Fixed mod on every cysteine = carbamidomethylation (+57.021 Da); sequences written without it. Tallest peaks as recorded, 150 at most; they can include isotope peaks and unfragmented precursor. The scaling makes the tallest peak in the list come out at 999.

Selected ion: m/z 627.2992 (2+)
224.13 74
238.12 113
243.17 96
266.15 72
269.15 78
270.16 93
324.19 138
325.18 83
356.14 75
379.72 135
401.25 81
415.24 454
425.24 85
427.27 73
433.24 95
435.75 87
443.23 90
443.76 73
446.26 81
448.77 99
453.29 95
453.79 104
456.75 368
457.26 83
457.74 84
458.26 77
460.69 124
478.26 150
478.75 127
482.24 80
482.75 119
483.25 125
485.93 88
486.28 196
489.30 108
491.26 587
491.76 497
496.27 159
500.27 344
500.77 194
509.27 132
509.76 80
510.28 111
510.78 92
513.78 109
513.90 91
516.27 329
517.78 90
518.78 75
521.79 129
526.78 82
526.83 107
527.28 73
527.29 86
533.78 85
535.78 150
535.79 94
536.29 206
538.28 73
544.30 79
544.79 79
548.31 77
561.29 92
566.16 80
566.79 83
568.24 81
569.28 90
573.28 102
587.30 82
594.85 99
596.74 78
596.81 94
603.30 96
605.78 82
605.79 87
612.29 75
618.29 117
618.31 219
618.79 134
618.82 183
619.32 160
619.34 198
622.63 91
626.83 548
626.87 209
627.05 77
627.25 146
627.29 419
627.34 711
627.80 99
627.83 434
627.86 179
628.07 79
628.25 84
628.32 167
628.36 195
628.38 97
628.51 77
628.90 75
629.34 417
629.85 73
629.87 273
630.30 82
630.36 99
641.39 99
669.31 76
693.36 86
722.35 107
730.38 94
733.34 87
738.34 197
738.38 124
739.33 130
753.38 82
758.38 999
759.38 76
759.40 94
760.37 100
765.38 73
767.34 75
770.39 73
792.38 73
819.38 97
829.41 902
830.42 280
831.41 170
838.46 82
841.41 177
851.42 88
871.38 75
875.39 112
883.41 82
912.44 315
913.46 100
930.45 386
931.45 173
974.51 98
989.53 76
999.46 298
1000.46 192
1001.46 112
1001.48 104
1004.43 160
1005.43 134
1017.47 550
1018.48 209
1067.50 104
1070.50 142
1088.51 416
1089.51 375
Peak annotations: y3 +SAF = 324.19 | y4 +T = 425.24 | y5 +A = 496.27 | y7 +LE = 738.34 | b2 +KN = 243.17 | b5 +SGE = 516.27 | b6 +L = 629.34 | b7 +E = 758.38 | b8 +A = 829.41 | b8++ = 415.24 | b9 +T = 930.45 | b10 +S = 1017.47 | b11 +A = 1088.51 | y5-H2O = 478.26 | b6-NH3 = 612.29 | b9-H2O = 912.44 | b10-H2O = 999.46 | b11-H2O = 1070.50 | a10 = 989.53 | precursor-H2O++ = 618.31 | b7 isotope = 759.38 | b8 isotope = 830.42 | b9 isotope = 931.45 | b10 isotope = 1018.48
Suggested sequence: KNSGELEATSAF [firm]
Molecular formula: C53H84N14O21; Error: -7.7 ppm; Matched intensity: 30%; Backbone bonds with an ion: 8 of 11; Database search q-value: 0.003; From protein: Telomeric repeat-binding factor 2-interacting protein 1 (TERF2IP, Q9NYB0)

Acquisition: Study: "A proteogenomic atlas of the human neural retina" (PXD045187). Sample source (organism): Homo sapiens. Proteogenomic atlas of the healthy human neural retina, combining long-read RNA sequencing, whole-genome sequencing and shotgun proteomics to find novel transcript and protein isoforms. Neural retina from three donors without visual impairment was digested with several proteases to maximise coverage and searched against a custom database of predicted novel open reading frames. Conditions of this sample: material: neural retina; clinical group: healthy (no visual impairment). The digestion used chymotrypsin. The data come from timsTOF Pro 2. Fragment tolerance: 0.5 m/z.